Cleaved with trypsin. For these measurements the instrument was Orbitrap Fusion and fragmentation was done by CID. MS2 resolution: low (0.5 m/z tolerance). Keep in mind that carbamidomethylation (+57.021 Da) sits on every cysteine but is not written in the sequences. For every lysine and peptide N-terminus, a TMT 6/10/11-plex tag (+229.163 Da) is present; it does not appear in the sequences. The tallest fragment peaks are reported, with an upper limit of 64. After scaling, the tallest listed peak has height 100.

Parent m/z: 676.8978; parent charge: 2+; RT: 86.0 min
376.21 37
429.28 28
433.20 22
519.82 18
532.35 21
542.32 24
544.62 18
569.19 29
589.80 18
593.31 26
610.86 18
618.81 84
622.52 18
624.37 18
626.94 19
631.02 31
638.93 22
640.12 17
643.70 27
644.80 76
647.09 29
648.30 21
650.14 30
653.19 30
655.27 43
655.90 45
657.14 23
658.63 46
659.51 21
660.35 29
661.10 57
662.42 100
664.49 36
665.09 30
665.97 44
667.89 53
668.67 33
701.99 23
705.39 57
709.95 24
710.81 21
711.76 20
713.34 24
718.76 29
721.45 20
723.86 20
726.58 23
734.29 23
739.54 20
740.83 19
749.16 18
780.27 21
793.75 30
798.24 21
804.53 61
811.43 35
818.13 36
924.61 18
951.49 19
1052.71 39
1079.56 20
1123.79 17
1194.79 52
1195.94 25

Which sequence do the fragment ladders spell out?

Since the precursor at m/z 676.8978 has charge 2+, its neutral mass is 1351.781 Da.

y series (read from the C-terminus; start 19.018, water plus a proton):
y? 811.43: +792.41 = a gap of unknown composition
y? 924.61: +113.18 = L/I
y? 1052.71: +128.10 = a mass that would fit Q, or A + G
From the last y ion to the whole peptide (MH+): 300.08 = A with the terminal +229.16

b series, N-terminal end first, starting from the mass of a proton (1.007):
b? 429.28: +428.27 = a mass that would fit A + Q, after taking off the terminal +229.16
b? 542.32: +113.04 = L/I
b? 705.39: +163.07 = Y
b? 804.53: +99.14 = V
b? 951.49: +146.96 = F
b? 1079.56: +128.07 = Q
Step from the final b ion to the whole peptide (MH+ - H2O): 255.22 = a mass that would fit R + V

The steps fix A[gap 128.10]LYVFQ[gap 255.22], where a mass stands for residues that they leave open. L is written for L/I.

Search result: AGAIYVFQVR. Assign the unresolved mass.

GA accounts for the 128.10 gap (calc. 128.059).
VR accounts for the 255.22 gap (calc. 255.170).
Peptide mass: 1351.782 Da (calculated).

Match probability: 99%
Peak identities: 429.28 [b3], 532.35 [y4-NH3], 542.32 [b4], 667.89 [precursor-H2O++], 705.39 [b5], 804.53 [b6], 811.43 [y6], 924.61 [y7], 951.49 [b7], 1052.71 [y9], 1079.56 [b8]